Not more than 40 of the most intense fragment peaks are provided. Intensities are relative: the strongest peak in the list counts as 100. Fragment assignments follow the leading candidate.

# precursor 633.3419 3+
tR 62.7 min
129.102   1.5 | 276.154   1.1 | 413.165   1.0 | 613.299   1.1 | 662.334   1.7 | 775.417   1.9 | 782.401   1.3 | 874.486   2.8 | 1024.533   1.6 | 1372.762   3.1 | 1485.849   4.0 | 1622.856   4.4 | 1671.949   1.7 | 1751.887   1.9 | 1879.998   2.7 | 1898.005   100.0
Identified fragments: 276.154: y2 +EK; 662.334: y5 +KEE; 775.417: y6 +L; 874.486: y7 +V; 1372.762: y11; 1485.849: y12 +L; 1671.949: y14 +SV; 413.165: b4; 782.401: b7 +LKQ; 1024.533: b9 +LE; 1622.856: b14; 1751.887: b15 +E; 129.102: y1-H2O; 1898.005: precursor
Peptide: [Gln->pyro-Glu]-QDSVLKQLEVLKEEEK (99%)
Modifications: cyclisation to pyroglutamate on the N-terminus | Calculated mass: 1897.0044 Da | Error: -0.3 ppm | Share of listed intensity explained: 97% | Protein's organism: Bos taurus

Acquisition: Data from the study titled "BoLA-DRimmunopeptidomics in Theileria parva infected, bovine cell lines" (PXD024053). The specimen is from Bos taurus. Protease: none.